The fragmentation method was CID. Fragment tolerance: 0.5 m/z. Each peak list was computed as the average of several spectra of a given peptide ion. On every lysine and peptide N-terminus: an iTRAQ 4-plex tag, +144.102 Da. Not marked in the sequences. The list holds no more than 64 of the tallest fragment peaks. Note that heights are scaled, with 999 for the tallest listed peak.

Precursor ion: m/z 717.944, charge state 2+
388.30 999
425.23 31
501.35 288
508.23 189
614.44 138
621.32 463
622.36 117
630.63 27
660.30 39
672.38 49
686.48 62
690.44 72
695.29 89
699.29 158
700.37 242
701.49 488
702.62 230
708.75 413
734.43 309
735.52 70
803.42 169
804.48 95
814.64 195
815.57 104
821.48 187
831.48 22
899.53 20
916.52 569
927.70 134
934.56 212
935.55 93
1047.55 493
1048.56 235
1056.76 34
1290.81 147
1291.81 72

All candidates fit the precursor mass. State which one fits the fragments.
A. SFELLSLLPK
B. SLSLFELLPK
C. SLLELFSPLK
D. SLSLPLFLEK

A.

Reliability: confident, 99%
Assignments: 388.30 [y2], 916.52 [b7-18], 1047.55 [b8], 701.49 [y5], 621.32 [b4], 708.75 [parent-18(2+)], 734.43 [b5], 501.35 [y3], 1048.56 [b8+i], 702.62 [y5+i], 934.56 [b7], 814.64 [y6], 508.23 [b3], 821.48 [b6], 803.42 [b6-18], 614.44 [y4], 927.70 [y7], 622.36 [b4+i], 815.57 [y6+i], 804.48 [b6-18+i], 935.55 [b7+i], 735.52 [b5+i], 1056.76 [y8]